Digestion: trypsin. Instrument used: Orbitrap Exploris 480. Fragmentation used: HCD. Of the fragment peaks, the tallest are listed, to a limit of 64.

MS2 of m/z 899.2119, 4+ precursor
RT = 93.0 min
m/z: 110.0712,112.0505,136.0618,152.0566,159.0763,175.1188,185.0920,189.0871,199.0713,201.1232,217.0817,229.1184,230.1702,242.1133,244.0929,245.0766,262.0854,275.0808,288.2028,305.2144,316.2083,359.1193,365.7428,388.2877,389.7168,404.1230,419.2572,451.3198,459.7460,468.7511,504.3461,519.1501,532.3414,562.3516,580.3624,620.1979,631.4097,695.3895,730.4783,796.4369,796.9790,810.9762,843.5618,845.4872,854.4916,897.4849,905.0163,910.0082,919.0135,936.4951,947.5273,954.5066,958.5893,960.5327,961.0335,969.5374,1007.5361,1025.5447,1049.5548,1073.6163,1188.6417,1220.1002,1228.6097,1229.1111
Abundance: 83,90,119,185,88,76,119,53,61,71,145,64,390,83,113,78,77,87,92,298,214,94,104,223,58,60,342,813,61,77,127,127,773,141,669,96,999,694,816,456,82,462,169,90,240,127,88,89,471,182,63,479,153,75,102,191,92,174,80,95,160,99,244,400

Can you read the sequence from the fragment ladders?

The neutral mass is 3592.818 Da for the 4+ precursor at m/z 899.2119.

y series, C-terminal residue first, counted from water plus a proton (19.018):
y1 451.3198: +432.3020 = K(+304.21)
y2 580.3624: +129.0426 = E
y3 695.3895: +115.0271 = D
y4 796.4369: +101.0474 = T
y5 897.4849: +101.0480 = T
y6 954.5066: +57.0217 = G
y7 1025.5447: +71.0381 = A
Mass difference, last y ion to MH+: 2568.28 = an open gap

The b ladder begins at 1.007 (a proton) and is read from the N-terminus:
b1 419.2572: +418.2499 = N with the terminal +304.21
b2 532.3414: +113.0842 = L/I
b3 631.4097: +99.0683 = V
b4 730.4783: +99.0686 = V
b5 843.5618: +113.0835 = L/I
b6 958.5893: +115.0275 = D
b7 1073.6163: +115.0270 = D
b8 1188.6417: +115.0254 = D

b 1188.6417 plus y 1025.5447 differs from the neutral mass plus two protons by 1380.65 = an open gap

So far the sequence reads (tmtpro)-NLVVLDDD(1380.65 Da)AGTTDEK(tmtpro), with masses in place of the unread parts. I and L are not distinguished.

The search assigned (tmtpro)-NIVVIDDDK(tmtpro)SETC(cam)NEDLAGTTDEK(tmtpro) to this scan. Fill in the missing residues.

1380.65: K(tmtpro)SETC(cam)NEDL, 1380.652 by calculation
The whole peptide comes to 3592.824 Da, against 3592.818 measured.

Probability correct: 0.99
Peak assignments: 159.0763 (internal GT) | 189.0871 (internal SE-CO) | 199.0713 (internal SE-H2O) | 201.1232 (internal ID-CO) | 217.0817 (internal SE) | 229.1184 (internal ID) | 244.0929 (internal NE) | 245.0766 (internal ED) | 262.0854 (internal TC(cam)) | 275.0808 (internal C(cam)N) | 305.2144 (intact tag) | 359.1193 (internal NED) | 389.7168 (y(4)-H2O++) | 404.1230 (internal C(cam)NE) | 419.2572 (b(1)) | 451.3198 (y(1)) | 468.7511 (y(6)-H2O++) | 504.3461 (a(2)) | 519.1501 (internal C(cam)NED) | 532.3414 (b(2)) | 562.3516 (y(2)-H2O) | 580.3624 (y(2)) | 631.4097 (b(3)) | 695.3895 (y(3)) | 730.4783 (b(4)) | 796.4369 (y(4)) | 810.9762 (b(9)++) | 843.5618 (b(5)) | 845.4872 (b(10)-H2O++) | 854.4916 (b(10)++) | 897.4849 (y(5)) | 910.0082 (b(11)-H2O++) | 919.0135 (b(11)++) | 936.4951 (y(6)-H2O) | 954.5066 (y(6)) | 958.5893 (b(6)) | 960.5327 (b(12)-H2O++) | 961.0335 (b(12)-H2O++ iso1) | 969.5374 (b(12)++) | 1007.5361 (y(7)-H2O) | 1025.5447 (y(7)) | 1049.5548 (b(13)++) | 1073.6163 (b(7)) | 1188.6417 (b(8)) | 1220.1002 (b(16)-NH3++) | 1228.6097 (b(16)++) | 1229.1111 (b(16)++ iso1)